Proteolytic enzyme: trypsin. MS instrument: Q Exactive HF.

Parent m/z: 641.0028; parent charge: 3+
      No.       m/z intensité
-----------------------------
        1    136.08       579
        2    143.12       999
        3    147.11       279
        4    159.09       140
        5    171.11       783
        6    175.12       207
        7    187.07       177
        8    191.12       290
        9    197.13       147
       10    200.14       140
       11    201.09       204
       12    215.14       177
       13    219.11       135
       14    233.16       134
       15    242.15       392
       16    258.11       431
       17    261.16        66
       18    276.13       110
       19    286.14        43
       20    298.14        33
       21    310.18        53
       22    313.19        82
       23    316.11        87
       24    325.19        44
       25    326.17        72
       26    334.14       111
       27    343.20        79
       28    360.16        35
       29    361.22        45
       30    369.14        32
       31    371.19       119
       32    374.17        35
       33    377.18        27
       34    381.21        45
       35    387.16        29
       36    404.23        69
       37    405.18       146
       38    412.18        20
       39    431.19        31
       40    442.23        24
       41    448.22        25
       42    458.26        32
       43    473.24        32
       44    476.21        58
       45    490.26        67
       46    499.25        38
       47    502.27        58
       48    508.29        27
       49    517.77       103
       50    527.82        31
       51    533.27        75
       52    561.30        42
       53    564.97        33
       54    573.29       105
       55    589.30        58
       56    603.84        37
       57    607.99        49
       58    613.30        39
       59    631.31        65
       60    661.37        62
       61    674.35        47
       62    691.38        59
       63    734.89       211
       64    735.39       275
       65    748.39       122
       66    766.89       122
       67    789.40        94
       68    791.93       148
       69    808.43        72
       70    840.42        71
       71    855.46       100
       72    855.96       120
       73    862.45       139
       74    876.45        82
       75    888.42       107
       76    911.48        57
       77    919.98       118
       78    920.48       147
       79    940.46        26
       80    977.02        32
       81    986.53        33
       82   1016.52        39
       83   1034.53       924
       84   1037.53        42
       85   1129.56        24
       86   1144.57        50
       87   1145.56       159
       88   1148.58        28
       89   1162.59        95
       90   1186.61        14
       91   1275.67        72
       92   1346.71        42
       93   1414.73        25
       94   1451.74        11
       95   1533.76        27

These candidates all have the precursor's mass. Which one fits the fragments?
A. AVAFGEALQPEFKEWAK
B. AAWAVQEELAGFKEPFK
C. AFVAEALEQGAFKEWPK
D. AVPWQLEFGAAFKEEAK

Candidate A. Looking at matched b and y ions, we get 14 for A, 1 for B, 5 for C and 2 for D.

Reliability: 99%
Ion assignments: a2 = 143.12, y8 = 1034.53, b2 = 171.11, int(GEA) = 258.11, b3 = 242.15, int(AF-CO) = 191.12, y1 = 147.11, int(EA) = 201.09, int(GE) = 187.07, y9-NH3 = 1145.56, int(AFGE) = 405.18, y2-H2O = 200.14, immonium W = 159.09, int(AF) = 219.11, y13²⁺ = 766.89, int(GEAL) = 371.19, int(FGE) = 334.14, int(AFG) = 276.13, y9-NH3²⁺ = 573.29, y8²⁺ = 517.77, y9 = 1162.59, int(ALQ) = 313.19, y4 = 533.27, y10 = 1275.67, y6 = 808.43, y14²⁺ = 840.42, y3 = 404.23, int(PEFKE) = 631.31, y5 = 661.37, y9-H2O = 1144.57, y11 = 1346.71, y8-H2O = 1016.52, int(PEF) = 374.17, int(EWA) = 387.16, int(EALQ) = 442.23